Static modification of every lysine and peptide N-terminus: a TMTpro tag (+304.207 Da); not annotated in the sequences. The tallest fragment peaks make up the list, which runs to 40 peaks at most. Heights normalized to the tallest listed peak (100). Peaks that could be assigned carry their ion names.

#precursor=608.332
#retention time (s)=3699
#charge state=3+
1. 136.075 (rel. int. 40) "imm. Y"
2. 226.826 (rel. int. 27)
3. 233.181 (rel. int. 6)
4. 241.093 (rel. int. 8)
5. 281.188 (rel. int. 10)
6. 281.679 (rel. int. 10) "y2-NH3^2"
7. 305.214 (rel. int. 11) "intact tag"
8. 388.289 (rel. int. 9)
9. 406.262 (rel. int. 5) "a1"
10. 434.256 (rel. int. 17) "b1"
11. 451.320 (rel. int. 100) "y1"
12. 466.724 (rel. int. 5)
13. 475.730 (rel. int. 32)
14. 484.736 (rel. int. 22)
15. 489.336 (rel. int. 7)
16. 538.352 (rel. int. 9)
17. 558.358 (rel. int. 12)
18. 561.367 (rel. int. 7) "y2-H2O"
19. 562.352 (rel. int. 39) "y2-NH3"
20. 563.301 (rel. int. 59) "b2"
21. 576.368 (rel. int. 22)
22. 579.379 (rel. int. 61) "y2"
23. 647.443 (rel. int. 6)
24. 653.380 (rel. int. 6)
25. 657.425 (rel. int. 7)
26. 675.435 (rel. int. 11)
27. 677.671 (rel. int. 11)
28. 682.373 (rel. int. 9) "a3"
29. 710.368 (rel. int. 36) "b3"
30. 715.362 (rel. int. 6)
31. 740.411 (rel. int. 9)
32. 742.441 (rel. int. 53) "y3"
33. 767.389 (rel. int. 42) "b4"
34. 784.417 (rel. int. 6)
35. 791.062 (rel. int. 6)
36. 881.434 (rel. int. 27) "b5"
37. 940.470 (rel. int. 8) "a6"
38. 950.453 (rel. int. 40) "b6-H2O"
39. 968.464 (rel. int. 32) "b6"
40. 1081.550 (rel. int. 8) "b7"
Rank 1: EEFGNSLYQK [secure]
Elemental formula: C70[13C]14H129N15[15N]4O25
Species: Bdellovibrio bacteriovorus
Order taken from the database: none

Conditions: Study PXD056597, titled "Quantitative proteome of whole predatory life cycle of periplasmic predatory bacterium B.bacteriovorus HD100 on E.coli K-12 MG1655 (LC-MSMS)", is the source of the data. Source organism: Bdellovibrio bacteriovorus HD100. Recorded for this sample: strain: HD100 and K-12 MG1655; material: cell pellet; genotype: wild type; medium: Ca/HEPES buffer. Cleavage enzyme: trypsin. Source instrument: Orbitrap Fusion Lumos.